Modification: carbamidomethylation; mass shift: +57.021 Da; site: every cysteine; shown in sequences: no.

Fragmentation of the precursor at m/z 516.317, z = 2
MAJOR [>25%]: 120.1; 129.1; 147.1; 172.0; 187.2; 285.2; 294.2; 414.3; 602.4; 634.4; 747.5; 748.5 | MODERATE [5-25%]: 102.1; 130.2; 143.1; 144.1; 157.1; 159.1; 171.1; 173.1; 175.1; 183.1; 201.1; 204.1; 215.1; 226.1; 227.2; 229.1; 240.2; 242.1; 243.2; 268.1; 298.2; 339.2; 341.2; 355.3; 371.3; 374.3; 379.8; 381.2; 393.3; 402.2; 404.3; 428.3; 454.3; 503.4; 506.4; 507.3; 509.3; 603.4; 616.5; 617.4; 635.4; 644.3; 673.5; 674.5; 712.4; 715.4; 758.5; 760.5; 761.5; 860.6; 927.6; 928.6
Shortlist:
#1 NGILQLVFK: 99%
Modifications: none
Molecular formula: C49H82N12O12
Matched intensity: 48%
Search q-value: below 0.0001
Source protein: Heat shock protein HSP20 (Nmar_0010, A9A501)
Residues: 141-149
Organism: Nitrosopumilus maritimus
Neutral mass: 1030.619 Da
Peak assignments:
120.1 imm. F
129.1 y1-H2O
144.1 a2
147.1 y1
172.0 b2
268.1 b3-NH3
285.2 b3
294.2 y2
374.3 y6++
381.2 b4-NH3
393.3 y3
506.4 y4
509.3 b5-NH3
617.4 y5-NH3
634.4 y5
635.4 y5 isotope
747.5 y6
748.5 y6 isotope
860.6 y7

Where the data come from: The sample comes from Nitrosopumilus maritimus SCM1. Experimental condition: strain: SCM1; material: whole cells; medium: trace metal clean medium with 1 mM ammonia. Digestion of the proteins employed trypsin. Mass spectrometer: Orbitrap Fusion. Fragment m/z values are accurate only to about 0.5.